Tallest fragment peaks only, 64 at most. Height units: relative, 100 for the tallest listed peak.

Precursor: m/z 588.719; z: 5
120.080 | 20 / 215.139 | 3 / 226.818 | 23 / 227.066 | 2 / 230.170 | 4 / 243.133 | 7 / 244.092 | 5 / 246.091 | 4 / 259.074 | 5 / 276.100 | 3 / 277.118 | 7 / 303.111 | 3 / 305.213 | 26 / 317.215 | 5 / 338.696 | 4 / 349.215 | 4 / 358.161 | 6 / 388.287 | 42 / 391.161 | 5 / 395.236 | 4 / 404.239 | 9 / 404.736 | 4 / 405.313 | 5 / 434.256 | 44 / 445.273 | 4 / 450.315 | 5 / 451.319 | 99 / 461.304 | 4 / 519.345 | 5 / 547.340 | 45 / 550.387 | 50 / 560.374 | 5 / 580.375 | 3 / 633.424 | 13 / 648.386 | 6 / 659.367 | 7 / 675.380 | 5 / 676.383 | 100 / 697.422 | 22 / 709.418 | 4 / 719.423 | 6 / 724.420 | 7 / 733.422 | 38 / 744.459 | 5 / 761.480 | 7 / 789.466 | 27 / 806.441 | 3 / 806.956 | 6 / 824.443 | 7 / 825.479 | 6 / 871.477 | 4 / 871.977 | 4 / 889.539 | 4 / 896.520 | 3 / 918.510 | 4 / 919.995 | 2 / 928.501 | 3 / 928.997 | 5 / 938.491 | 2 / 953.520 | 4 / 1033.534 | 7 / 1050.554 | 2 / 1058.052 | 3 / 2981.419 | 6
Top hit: [TMTpro]-EIELEDK[TMTpro]FENMGAQM[Oxidation]VK[TMTpro]
Estimated confidence: 99%
Alternative assignments: none in contention
Modified residues: a TMTpro tag on the N-terminus, a TMTpro tag on K7, oxidation on M15 and a TMTpro tag on K17
Bonds covered: 15 of 16
Neutral mass: 2938.559 Da
Residues the ladder does not order: M11-G12
Interpreted peaks: imm(F) (120.080), int. IE-CO (215.139), int. IE (243.133), int. EN (244.092), int. NM (246.091), int. QM[Oxidation] (276.100), int. FE (277.118), int. NMG (303.111), cleaved tag (305.213), y3-CH4SO++ (317.215), y3++ (349.215), int. LED (358.161), int. FEN (391.161), b1 (434.256), y1 (451.319), a2 (519.345), b2 (547.340), y2 (550.387), int. K[TMTpro]F (580.375), y3-CH4SO (633.424), a3 (648.386), b3 (676.383), y3 (697.422), int. K[TMTpro]FE (709.418), b7-H2O++ (724.420), b7++ (733.422), y4-CH4SO (761.480), b4 (789.466), b8++ (806.956), int. EDK[TMTpro]F (824.443), y4 (825.479), b9++ (871.477), b9++ M+1 (871.977), y6-CH4SO (889.539), y5 (896.520), b5 (918.510), b10++ (928.501), b10++ M+1 (928.997), b6 (1033.534), b13++ (1058.052)

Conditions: Digestion protease: trypsin. Source instrument: Orbitrap Fusion Lumos.